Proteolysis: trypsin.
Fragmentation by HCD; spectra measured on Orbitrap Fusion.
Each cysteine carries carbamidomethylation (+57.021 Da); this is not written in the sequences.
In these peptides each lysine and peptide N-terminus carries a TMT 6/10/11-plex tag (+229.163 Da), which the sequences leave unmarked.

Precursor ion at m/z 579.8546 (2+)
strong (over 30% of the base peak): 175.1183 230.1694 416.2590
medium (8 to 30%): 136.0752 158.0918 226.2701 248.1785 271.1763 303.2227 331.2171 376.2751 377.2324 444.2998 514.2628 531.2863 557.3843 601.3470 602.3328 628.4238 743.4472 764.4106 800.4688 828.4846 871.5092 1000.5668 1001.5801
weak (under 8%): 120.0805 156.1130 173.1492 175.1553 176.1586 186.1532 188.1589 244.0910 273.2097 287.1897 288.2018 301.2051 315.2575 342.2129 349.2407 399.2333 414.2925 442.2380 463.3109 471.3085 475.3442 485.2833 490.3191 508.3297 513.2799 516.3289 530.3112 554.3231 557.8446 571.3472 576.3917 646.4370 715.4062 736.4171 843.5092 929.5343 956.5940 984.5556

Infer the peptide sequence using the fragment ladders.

The neutral mass calculated from the precursor m/z 579.8546 and charge 2+ is 1157.695 Da.

From a start of water plus a proton (19.018), the y ions read from the C-terminal end:
y1 175.1183: +156.1005 = R
y2 288.2018: +113.0835 = L/I
y? 416.2590: +128.0572 = a gap, perhaps Q, or A + G
y? 531.2863: +115.0273 = tentatively D
y? 715.4062: +184.1199 = a gap, perhaps A + L/I
y? 828.4846: +113.0784 = L/I
Delta mass, final y ion to intact peptide (MH+): 330.22 = T with the terminal +229.16

Starting from a proton (1.007), the b series reads from the N-terminus:
b1 331.2171: +330.2098 = T with the terminal +229.16
b2 444.2998: +113.0827 = L/I
b3 557.3843: +113.0845 = L/I
b4 628.4238: +71.0395 = A
b5 743.4472: +115.0234 = tentatively D
b6 800.4688: +57.0216 = G
b7 871.5092: +71.0404 = A
From the last b ion to the whole peptide (MH+ - H2O): 269.18 = a gap, perhaps L/I + R

These singly charged ions give only part of the sequence: TLLA(115.0234 Da)GALR. Read L as L or I.

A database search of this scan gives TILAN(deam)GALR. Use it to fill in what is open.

N(deam) accounts for the 115.0234 gap (calc. 115.027).
The peptide's calculated mass is 1157.697 Da.

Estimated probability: 0.99
Peak annotations: 158.09 = y1-NH3, 175.12 = y1, 230.17 = intact tag, 244.09 = int(AN(deam)G), 271.18 = y2-NH3, 288.20 = y2, 303.22 = a1, 331.22 = b1, 342.21 = y3-NH3, 399.23 = y4-NH3, 416.26 = y4, 444.30 = b2, 514.26 = y5-NH3, 531.29 = y5, 557.38 = b3, 628.42 = b4, 715.41 = y7, 743.45 = b5, 800.47 = b6, 828.48 = y8, 843.51 = a7, 871.51 = b7